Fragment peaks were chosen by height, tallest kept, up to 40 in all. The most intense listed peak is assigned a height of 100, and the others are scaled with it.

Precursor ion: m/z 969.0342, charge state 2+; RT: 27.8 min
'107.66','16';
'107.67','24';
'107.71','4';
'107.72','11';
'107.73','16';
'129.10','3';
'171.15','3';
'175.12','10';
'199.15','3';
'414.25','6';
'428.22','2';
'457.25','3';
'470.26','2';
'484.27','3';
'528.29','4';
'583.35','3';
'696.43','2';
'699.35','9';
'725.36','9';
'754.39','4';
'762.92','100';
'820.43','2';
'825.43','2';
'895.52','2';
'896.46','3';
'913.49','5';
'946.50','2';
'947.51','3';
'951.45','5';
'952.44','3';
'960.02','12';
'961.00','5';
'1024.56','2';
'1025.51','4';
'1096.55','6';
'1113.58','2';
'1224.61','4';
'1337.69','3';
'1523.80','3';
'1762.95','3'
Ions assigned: {"175.12": "y1", "414.25": "y4", "528.29": "y5", "913.49": "y9", "457.25": "y9²⁺", "1113.58": "y11", "762.92": "y15²⁺", "820.43": "y16²⁺", "199.15": "b2", "470.26": "b5", "583.35": "b6", "696.43": "b7", "895.52": "b9", "1024.56": "b10", "1523.80": "b15", "1762.95": "b18", "754.39": "y7-NH3", "825.43": "y8-NH3", "896.46": "y9-NH3", "1025.51": "y10-NH3", "1096.55": "y11-NH3", "1224.61": "y12-NH3", "1337.69": "y13-NH3", "171.15": "a2", "960.02": "prec-H2O²⁺"}
What it could be: {"VVVDGLLQAEAASRNPAAR": "99%"}
Chemical formula: C82H141N27O27
Monoisotopic mass: 1936.0490 Da
Mass error: +2.5 ppm
Explained intensity: 63%
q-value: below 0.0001
Source protein: Efflux transporter, RND family, MFP subunit (Amuc_0219, B2UMB3)
Position in protein: 382-400
Taxon: Akkermansia muciniphila
Observed mass: 1936.054 Da

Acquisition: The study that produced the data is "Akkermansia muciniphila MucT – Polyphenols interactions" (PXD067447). Source organism: Akkermansia muciniphila ATCC BAA-835. Recorded for this sample: strain: MucT (ATCC BAA-835); material: cells; medium: basal medium; treatment: vehicle control; time: 12 h. Enzyme used for proteolysis: trypsin. MS2 spectra: HCD, acquired on Orbitrap Exploris 480.